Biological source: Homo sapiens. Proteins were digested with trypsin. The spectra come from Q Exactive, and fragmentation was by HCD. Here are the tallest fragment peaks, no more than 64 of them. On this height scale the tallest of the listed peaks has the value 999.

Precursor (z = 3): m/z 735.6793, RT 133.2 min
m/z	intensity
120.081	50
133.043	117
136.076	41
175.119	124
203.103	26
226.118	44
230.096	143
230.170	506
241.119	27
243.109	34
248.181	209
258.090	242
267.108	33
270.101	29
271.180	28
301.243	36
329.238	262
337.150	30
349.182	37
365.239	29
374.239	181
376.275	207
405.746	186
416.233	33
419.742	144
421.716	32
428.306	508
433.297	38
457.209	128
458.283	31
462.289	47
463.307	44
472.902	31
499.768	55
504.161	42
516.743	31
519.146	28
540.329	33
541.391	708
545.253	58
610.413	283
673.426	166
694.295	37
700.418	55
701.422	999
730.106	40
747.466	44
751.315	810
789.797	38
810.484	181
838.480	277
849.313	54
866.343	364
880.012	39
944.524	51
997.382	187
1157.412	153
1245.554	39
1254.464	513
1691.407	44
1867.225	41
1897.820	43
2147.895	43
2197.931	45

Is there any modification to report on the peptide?
Yes, the following: a TMT 6/10/11-plex tag on the N-terminus, carbamidomethylation on C4, carbamidomethylation on C8, deamidation on N10 and carbamidomethylation on C14.

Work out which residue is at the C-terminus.
Arginine, symbol R.

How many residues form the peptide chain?
17 residues.

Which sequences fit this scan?
(+229.16)-VVIC(+57.02)HLPC(+57.02)MN(+0.98)GGQC(+57.02)SSR (confidence 99%)

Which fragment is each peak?
133.043 Imm-C(cam), 175.119 y(1), 230.096 int(PC(+57.02)-CO), 230.170 intact tag, 243.109 int(GGQ), 258.090 int(PC(+57.02)), 301.243 a(1), 329.238 b(1), 349.182 y(3), 419.742 b(5)^2, 428.306 b(2), 504.161 int(PC(+57.02)MN(+0.98)), 541.391 b(3), 673.426 a(4), 694.295 y(6), 701.422 b(4), 751.315 y(7), 810.484 a(5), 838.480 b(5), 849.313 y(8)-NH3, 866.343 y(8), 997.382 y(9), 1157.412 y(10), 1254.464 y(11)